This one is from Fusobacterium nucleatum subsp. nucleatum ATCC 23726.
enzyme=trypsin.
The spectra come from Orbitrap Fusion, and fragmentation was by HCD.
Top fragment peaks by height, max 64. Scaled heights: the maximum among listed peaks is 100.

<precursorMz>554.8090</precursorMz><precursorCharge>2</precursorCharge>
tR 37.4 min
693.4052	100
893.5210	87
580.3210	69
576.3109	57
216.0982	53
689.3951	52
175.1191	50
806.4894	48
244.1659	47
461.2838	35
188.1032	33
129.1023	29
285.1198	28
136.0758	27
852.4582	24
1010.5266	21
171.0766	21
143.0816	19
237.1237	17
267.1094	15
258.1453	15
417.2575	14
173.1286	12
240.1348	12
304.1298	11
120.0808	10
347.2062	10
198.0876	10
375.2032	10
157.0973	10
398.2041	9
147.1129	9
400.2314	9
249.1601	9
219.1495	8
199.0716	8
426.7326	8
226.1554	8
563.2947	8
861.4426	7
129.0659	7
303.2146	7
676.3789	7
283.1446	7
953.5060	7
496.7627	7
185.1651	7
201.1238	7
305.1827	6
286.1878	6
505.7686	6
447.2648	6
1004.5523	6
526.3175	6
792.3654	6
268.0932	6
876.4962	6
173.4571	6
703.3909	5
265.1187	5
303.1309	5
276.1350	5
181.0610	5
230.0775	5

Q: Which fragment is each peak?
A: 175.1191 y1 +R; 303.2146 y2 +K; 417.2575 y3 +N; 580.3210 y4 +Y; 693.4052 y5 +I; 347.2062 y5++; 806.4894 y6 +I; 893.5210 y7 +S; 447.2648 y7++; 216.0982 b2 +NT; 303.1309 b3 +S; 286.1878 y2-NH3; 400.2314 y3-NH3; 563.2947 y4-NH3; 676.3789 y5-NH3; 876.4962 y7-NH3; 198.0876 b2-H2O; 199.0716 b2-NH3; 285.1198 b3-H2O; 398.2041 b4-H2O; 188.1032 a2; 173.1286 int(SI-CO); 201.1238 int(SI); 136.0758 Y immonium

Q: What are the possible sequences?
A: NTSIIYNKR (0.99)
Another precursor seems to contribute: VGTYIDSAKR (2+, m/z 555.30): 157.0973 b2; 258.1453 b3; 461.2838 y4; 576.3109 y5; 689.3951 y6; 852.4582 y7; 953.5060 y8; 1010.5266 y9